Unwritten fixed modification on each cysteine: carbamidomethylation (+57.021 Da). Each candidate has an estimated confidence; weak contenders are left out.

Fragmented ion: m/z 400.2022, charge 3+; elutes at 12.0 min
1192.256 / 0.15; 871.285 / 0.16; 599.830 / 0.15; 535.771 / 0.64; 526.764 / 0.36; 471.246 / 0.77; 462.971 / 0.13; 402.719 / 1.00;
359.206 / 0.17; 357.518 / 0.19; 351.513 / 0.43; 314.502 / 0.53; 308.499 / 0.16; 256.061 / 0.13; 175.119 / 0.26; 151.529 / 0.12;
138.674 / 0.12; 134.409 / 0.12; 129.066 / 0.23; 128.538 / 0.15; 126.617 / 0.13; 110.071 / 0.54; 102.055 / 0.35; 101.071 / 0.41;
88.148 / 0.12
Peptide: GAEHSSGRIER
Estimated probability: 98%
Mods: none
Calculated monoisotopic mass: 1197.5850 Da
Matched intensity: 73%
Neutral mass: 1197.585 Da
Fragment annotation: 402.719 y7(2+), 471.246 y8(2+), 535.771 y9(2+), 110.071 immonium H, 314.502 y8(3+), 101.071 a2, 526.764 y9-H2O(2+), 102.055 immonium E, 175.119 y1, 129.066 b2, 357.518 y9(3+), 359.206 y6(2+)

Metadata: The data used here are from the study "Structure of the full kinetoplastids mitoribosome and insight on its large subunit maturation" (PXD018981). The study's record names Leishmania tarentolae and Trypanosoma cruzi cruzi. Protein cleavage by trypsin. The measurements were made on Q Exactive.